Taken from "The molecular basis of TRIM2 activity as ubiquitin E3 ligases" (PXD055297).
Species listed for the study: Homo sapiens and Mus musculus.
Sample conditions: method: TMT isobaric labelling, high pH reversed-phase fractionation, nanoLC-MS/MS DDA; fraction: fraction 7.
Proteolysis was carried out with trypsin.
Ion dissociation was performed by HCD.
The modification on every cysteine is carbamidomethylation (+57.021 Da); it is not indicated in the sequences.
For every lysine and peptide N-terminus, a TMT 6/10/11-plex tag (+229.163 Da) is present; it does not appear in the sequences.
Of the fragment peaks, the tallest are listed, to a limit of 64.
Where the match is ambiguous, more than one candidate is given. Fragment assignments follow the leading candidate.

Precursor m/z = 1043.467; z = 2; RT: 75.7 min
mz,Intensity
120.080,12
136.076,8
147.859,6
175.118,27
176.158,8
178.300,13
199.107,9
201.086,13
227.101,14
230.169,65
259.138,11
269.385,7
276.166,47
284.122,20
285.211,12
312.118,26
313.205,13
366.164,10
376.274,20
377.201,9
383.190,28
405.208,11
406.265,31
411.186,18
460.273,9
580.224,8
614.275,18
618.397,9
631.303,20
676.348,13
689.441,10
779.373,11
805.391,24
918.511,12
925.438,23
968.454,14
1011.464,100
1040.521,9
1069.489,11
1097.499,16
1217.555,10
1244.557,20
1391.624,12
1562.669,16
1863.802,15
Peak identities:
| m/z | ion |
|---|---|
| 175.118 | y1+ +R |
| 276.166 | y2+ +T |
| 405.208 | y3+ +E |
| 631.303 | y5+ +PE |
| 925.438 | y7+ +FF |
| 1562.669 | y12+ |
| 377.201 | b1+ +M[Oxidation] |
| 259.138 | y2-NH3+ |
| 614.275 | y5-NH3+ |
| 460.273 | b2-CH4SO+ |
| 676.348 | b4-CH4SO+ |
| 805.391 | b5-CH4SO+ |
| 968.454 | b6-CH4SO+ |
| 1097.499 | b7-CH4SO+ |
| 1244.557 | b8-CH4SO+ |
| 1391.624 | b9-CH4SO+ |
| 1011.464 | precursor-CH4SO++ |
| 120.080 | F immonium |
| 136.076 | Y immonium |
| 230.169 | whole tag |
Best candidate: M[Oxidation]FSEEYEFFPEETR
Confidence: firm, 99%
Mods: oxidation on M1; Calculated mass: 2084.9240 Da; Matched intensity: 58%; Bonds covered: 7 of 13; Protein: E3 ubiquitin-protein ligase TTC3 (Ttc3, O88196); Residues: 1129-1142; Species: Mus musculus; Neutral mass: 2084.919 Da; Residues whose order the peaks leave open: S3-E7, P10-E11